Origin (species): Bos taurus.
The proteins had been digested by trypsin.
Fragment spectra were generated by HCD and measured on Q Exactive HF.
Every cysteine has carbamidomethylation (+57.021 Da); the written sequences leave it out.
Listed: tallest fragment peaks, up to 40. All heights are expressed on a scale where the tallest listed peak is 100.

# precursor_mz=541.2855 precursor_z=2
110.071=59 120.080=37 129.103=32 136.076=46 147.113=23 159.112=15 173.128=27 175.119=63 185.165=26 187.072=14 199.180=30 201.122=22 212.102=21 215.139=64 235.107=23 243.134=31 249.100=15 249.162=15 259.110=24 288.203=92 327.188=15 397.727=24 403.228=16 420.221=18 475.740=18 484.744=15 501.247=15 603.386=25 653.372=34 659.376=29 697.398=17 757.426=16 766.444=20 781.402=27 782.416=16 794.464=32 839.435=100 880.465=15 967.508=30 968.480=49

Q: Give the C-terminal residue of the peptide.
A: R, arginine.

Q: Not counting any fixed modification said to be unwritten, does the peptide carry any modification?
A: No.

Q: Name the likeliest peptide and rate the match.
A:
1. LEGELHDLR, probability 99%

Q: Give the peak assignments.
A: 839.435: y7+ | 288.203: y2+ | 215.139: a2+ | 175.119: y1+ | 110.071: Imm-H | 968.480: y8+ | 653.372: y5+ | 243.134: b2+ | 420.221: y7++ | 475.740: y8-H2O++ | 782.416: y6+ | 403.228: y3+ | 327.188: y5++ | 484.744: y8++ | 187.072: EG internal

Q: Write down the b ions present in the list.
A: b2.

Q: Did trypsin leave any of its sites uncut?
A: Count: 0.

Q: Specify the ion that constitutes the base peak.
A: At m/z 839.435 the ion is y7+, which denotes the last 7 residues (GELHDLR), charge 1+.